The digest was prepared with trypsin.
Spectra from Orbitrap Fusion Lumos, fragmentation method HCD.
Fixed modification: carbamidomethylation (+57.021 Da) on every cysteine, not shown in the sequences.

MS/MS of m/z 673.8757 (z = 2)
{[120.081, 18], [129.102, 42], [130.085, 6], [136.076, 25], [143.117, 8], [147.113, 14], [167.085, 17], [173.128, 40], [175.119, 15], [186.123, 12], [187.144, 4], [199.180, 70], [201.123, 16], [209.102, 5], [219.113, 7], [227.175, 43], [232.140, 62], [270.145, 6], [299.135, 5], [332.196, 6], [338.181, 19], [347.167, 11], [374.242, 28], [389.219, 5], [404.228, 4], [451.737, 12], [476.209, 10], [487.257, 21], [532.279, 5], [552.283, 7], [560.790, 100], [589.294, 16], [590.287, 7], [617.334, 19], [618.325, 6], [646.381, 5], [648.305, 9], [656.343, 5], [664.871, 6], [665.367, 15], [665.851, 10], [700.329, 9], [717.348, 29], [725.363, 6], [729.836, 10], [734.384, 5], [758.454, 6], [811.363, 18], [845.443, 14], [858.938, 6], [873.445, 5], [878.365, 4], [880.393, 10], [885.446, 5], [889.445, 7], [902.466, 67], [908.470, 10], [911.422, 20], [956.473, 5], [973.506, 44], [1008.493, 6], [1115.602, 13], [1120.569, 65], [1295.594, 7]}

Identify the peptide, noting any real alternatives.
LIFAGKQLEDGR
Certainty: secure, 99%
Other candidates: -

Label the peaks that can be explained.
120.081 = imm. F | 175.119 = y1 | 186.123 = int(GK) | 199.180 = a2 | 219.113 = int(FA) | 227.175 = b2 | 232.140 = y2 | 332.196 = int(IFA) | 347.167 = y3 | 374.242 = b3 | 389.219 = int(IFAG) | 404.228 = int(FAGK) | 451.737 = y8^2+ | 476.209 = y4 | 487.257 = y9^2+ | 552.283 = y10-NH3^2+ | 560.790 = y10^2+ | 589.294 = y5 | 617.334 = y11^2+ | 664.871 = prec-H2O^2+ | 665.367 = prec-NH3^2+ | 700.329 = y6-NH3 | 717.348 = y6 | 758.454 = b7 | 845.443 = y7 | 885.446 = y8-NH3 | 902.466 = y8 | 956.473 = y9-NH3 | 973.506 = y9 | 1115.602 = b10 | 1120.569 = y10